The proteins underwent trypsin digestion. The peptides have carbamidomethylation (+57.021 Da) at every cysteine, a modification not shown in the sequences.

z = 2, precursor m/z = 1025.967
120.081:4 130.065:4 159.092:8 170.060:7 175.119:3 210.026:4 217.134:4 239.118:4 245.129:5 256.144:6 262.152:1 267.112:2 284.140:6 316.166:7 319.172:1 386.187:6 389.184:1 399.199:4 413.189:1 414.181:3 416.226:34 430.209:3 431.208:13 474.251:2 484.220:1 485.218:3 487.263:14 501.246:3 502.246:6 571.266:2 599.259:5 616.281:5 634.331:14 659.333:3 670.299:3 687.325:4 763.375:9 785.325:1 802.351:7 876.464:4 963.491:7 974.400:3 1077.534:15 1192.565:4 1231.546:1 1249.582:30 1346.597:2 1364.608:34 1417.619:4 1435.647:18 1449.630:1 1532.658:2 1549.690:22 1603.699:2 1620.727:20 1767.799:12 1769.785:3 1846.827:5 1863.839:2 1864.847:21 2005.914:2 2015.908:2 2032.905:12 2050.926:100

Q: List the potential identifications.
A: WPFANAN[Deamidated]GDNSLEFAPGSR (very strong, 99%)

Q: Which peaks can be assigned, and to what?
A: y1 (175.119); y2 (262.152); y3 (319.172); y4 (416.226); y5 (487.263); y6 (634.331); y7 (763.375); y8 (876.464); y9 (963.491); y10 (1077.534); y11 (1192.565); y12 (1249.582); y13 (1364.608); y14 (1435.647); y15 (1549.690); y16 (1620.727); y17 (1767.799); y18 (1864.847); b2 (284.140); b3 (431.208); b4 (502.246); b6 (687.325); b7 (802.351); b9 (974.400); y4-NH3 (399.199); y13-H2O (1346.597); y15-NH3 (1532.658); y16-NH3 (1603.699); y18-H2O (1846.827); b5-NH3 (599.259); b6-NH3 (670.299); b7-NH3 (785.325); a2 (256.144); a4 (474.251); a6 (659.333); p (2050.926); int(PF-CO) (217.134); int(PF) (245.129); int(PFA) (316.166); int(PFAN) (430.209); int(PFANA) (501.246); F immonium (120.081); W immonium (159.092)

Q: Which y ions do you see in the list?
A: y1, y2, y3, y4, y5, y6, y7, y8, y9, y10, y11, y12, y13, y14, y15, y16, y17 and y18.